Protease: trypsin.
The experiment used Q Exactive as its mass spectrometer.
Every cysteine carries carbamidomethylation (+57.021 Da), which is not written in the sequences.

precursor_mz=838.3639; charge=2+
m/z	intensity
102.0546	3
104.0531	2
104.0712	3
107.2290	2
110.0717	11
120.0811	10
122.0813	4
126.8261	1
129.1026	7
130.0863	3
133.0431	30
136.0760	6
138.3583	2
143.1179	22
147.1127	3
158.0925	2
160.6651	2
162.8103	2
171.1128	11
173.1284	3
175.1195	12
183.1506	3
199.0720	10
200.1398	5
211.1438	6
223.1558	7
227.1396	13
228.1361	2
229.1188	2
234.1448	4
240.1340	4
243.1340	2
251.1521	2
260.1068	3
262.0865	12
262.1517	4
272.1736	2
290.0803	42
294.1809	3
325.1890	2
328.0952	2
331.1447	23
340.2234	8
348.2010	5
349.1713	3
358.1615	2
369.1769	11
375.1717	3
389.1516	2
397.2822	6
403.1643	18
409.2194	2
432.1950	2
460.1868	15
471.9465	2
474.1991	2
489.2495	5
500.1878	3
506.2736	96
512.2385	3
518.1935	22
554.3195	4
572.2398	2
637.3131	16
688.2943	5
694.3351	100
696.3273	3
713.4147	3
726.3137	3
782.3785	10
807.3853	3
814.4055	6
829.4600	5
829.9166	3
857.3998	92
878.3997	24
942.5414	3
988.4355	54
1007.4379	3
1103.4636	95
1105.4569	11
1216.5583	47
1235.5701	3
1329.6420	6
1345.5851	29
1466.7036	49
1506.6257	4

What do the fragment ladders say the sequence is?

Precursor m/z 838.3639, charge 2+, neutral mass 1674.713 Da.

The y-ion series, read from the C-terminus, with a start of 19.018 (water plus a proton):
y1 175.1195: +156.1017 = R
y2 262.1517: +87.0322 = S
y3 409.2194: +147.0677 = F
y4 506.2736: +97.0542 = P
y5 637.3131: +131.0395 = M
y6 694.3351: +57.0220 = G
y7 857.3998: +163.0647 = Y
y8 988.4355: +131.0357 = M
y9 1103.4636: +115.0281 = D
y10 1216.5583: +113.0947 = L/I
y11 1345.5851: +129.0268 = E
MH+ minus the last y ion: 330.14 = a stretch that the mass alone does not identify

The b series is read from the N-terminus and starts from a proton (1.007):
b2 171.1128: +170.1055 = a gap, perhaps A + V, or G + L/I
b3 331.1447: +160.0319 = C(+57.02)
b4 460.1868: +129.0421 = E
b6 688.2943: +228.1075 = a gap, perhaps D + L/I, or E + V, or M + P

Together the steps give (170.1055 Da)CELDMYGMPFSR, with each open stretch written as its mass. Each L may be isoleucine.

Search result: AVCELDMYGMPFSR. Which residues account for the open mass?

170.1055 Da is AV, whose residues add up to 170.106.
The peptide's calculated mass is 1674.720 Da.

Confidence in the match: firm
Marked peaks:
ion	m/z
y6	694.3351
y4	506.2736
y9	1103.4636
y7	857.3998
y8	988.4355
y10	1216.5583
internal CE	290.0803
imm(C(cam))	133.0431
y11	1345.5851
b3	331.1447
internal CELD	518.1935
a2	143.1179
internal CEL	403.1643
y5	637.3131
b4	460.1868
internal CE-CO	262.0865
y1	175.1195
b2	171.1128
imm(F)	120.0811
imm(Y)	136.0760
b6	688.2943
y4-NH3	489.2495
y2	262.1517
imm(E)	102.0546
internal VC	260.1068
y1-NH3	158.0925
internal ELD	358.1615
internal VCE	389.1516
y3	409.2194
internal EL	243.1340
a4	432.1950
internal LD	229.1188
imm(M)	104.0531